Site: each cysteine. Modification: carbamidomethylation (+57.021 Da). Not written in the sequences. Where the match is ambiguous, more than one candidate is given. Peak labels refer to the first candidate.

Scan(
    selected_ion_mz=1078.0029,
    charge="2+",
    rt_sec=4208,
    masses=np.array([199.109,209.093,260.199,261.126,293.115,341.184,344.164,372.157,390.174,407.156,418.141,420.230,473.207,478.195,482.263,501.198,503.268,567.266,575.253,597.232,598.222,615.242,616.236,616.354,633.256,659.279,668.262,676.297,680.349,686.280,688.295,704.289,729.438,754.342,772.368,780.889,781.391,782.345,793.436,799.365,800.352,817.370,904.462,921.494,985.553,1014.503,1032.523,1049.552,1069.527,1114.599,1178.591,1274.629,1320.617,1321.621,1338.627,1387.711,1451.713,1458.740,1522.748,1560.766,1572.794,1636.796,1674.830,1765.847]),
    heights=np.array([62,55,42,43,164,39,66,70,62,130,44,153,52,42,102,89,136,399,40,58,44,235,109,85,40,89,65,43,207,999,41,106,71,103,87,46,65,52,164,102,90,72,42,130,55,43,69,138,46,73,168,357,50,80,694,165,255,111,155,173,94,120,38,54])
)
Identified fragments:
* 260.199 = y2
* 420.230 = y3
* 567.266 = y4
* 680.349 = y5
* 793.436 = y6
* 921.494 = y7
* 1049.552 = y8
* 1178.591 = y9
* 1338.627 = y10
* 1451.713 = y11
* 1522.748 = y12
* 1636.796 = y13
* 1765.847 = y14
* 633.256 = b5
* 704.289 = b6
* 817.370 = b7
* 503.268 = y4-CH4SO
* 616.354 = y5-CH4SO
* 729.438 = y6-CH4SO
* 904.462 = y7-NH3
* 985.553 = y8-CH4SO
* 1032.523 = y8-NH3
* 1114.599 = y9-CH4SO
* 1274.629 = y10-CH4SO
* 1320.617 = y10-H2O
* 1387.711 = y11-CH4SO
* 1572.794 = y13-CH4SO
* 209.093 = b2-H2O
* 372.157 = b3-H2O
* 501.198 = b4-H2O
* 615.242 = b5-H2O
* 686.280 = b6-H2O
* 799.365 = b7-H2O
* 800.352 = b7-NH3
* 199.109 = a2
* 676.297 = a6
* 261.126 = internal PY
* 293.115 = internal YE
* 407.156 = internal YEN
* 418.141 = internal CEQ
* 478.195 = internal YENA
* 575.253 = internal PYENA
* 1321.621 = y10-H2O M+1
Possible identities: {"EPYENAICEQQLIM(ox)CIK": 0.99}
Chemical formula: C91H147N23O31S3; Calculated monoisotopic mass: 2153.9795 Da; Explained intensity: 81%; Backbone bonds with an ion: 13 of 16; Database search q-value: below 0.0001; Species: Homo sapiens; Precursor neutral mass: 2153.991 Da; Residues the ladder does not order: E1-Y3, I16-K17

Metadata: The analysed material came from Homo sapiens. Experimental condition: strain: HEK293T; material: cells; genotype: overexpression of Flag-tagged human RIPK1; treatment: anti-Flag pull-down of Flag-RIPK1; extract: anti-Flag immunoprecipitate, in-gel tryptic digest. Digestion enzyme: trypsin. Data were collected with HCD fragmentation on Orbitrap Fusion.